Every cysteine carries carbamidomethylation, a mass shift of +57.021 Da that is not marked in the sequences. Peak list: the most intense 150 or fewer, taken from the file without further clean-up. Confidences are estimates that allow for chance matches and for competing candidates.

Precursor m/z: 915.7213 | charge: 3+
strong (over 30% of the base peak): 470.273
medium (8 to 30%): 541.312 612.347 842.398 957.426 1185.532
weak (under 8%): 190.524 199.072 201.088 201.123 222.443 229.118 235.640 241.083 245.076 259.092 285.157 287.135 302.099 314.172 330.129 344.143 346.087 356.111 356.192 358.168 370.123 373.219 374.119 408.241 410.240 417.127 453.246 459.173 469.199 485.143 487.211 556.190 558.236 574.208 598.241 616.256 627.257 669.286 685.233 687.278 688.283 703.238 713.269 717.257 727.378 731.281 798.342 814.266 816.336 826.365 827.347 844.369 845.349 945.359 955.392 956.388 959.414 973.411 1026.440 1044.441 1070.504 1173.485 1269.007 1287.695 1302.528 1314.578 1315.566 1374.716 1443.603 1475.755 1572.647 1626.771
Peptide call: SAQAEEDLEAEEEEDLDDDAAPPTR 99%
Modifications: none
Monoisotopic mass: 2744.1421 Da
Mass error: +0.0 ppm
Species: Verticillium dahliae
Observed mass: 2744.142 Da
Explained peaks:
373.219 → y3
470.273 → y4
235.640 → y4(2+)
541.312 → y5
612.347 → y6
727.378 → y7
842.398 → y8
957.426 → y9
1070.504 → y10
1185.532 → y11
1314.578 → y12
1443.603 → y13
1572.647 → y14
287.135 → b3
358.168 → b4
487.211 → b5
616.256 → b6
731.281 → b7
844.369 → b8
973.411 → b9
1044.441 → b10
1173.485 → b11
1302.528 → b12
356.192 → y3-NH3
453.246 → y4-NH3
469.199 → b5-H2O
598.241 → b6-H2O
713.269 → b7-H2O
826.365 → b8-H2O
827.347 → b8-NH3
955.392 → b9-H2O
956.388 → b9-NH3
1026.440 → b10-H2O
201.088 → int. AE
201.123 → int. DL-CO
229.118 → int. DL
241.083 → int. EE-H2O
245.076 → int. ED
259.092 → int. EE
302.099 → int. DDA
314.172 → int. LEA
330.129 → int. AEE
344.143 → int. DLD
346.087 → int. DDD
356.111 → int. EED-H2O
374.119 → int. EED
417.127 → int. DDDA
459.173 → int. EAEE

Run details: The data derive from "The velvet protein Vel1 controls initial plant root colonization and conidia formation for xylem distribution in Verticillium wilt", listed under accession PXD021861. The sample originates from Verticillium dahliae JR2. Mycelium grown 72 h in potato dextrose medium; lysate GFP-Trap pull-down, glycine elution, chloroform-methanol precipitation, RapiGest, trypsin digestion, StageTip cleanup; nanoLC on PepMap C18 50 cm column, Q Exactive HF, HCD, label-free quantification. Recorded for this sample: strain: JR2; material: mycelium; medium: potato dextrose medium; time: 72 h growth; extract: GFP-Trap affinity pull-down. Digestion protease: trypsin. MS used: Q Exactive HF. Note that fragments of known charge are reported as if singly charged.